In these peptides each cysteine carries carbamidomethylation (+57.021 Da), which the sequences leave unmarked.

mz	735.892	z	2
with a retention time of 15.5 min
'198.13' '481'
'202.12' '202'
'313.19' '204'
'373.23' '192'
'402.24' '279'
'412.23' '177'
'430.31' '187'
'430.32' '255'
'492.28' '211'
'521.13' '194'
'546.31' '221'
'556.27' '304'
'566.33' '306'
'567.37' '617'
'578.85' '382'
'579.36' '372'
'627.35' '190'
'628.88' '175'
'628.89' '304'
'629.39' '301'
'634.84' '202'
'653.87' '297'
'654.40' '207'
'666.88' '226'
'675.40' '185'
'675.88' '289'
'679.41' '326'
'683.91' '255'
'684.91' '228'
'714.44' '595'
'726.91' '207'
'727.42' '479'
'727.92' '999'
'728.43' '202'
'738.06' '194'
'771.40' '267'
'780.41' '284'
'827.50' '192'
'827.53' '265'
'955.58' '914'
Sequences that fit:
1. NTVSNGALFHIAAR (0.99)
Elemental formula: C64H103N21O19 | Monoisotopic mass: 1469.7739 Da | Matched intensity: 38% | Bonds covered: 7 of 13 | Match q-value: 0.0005 | Precursor neutral mass: 1469.769 Da | Residues whose order the peaks leave open: N1-V3, G6-A7, I11-R14
Assignments: 198.13 -> b2-H2O, 402.24 -> b4, 412.23 -> y4-H2O, 430.32 -> y4, 556.27 -> b6-NH3, 567.37 -> y5, 578.85 -> y11(2+), 627.35 -> b7-NH3, 714.44 -> y6, 726.91 -> prec-H2O(2+), 827.53 -> y7, 955.58 -> y9

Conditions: The specimen is from Saccharomyces cerevisiae. Sample details: strain: BY4741; material: isolated vacuoles; genotype: vps35 deletion; time: stationary phase. Protein digestion was performed with trypsin. Fragment masses are of low resolution, good to about 0.5 m/z.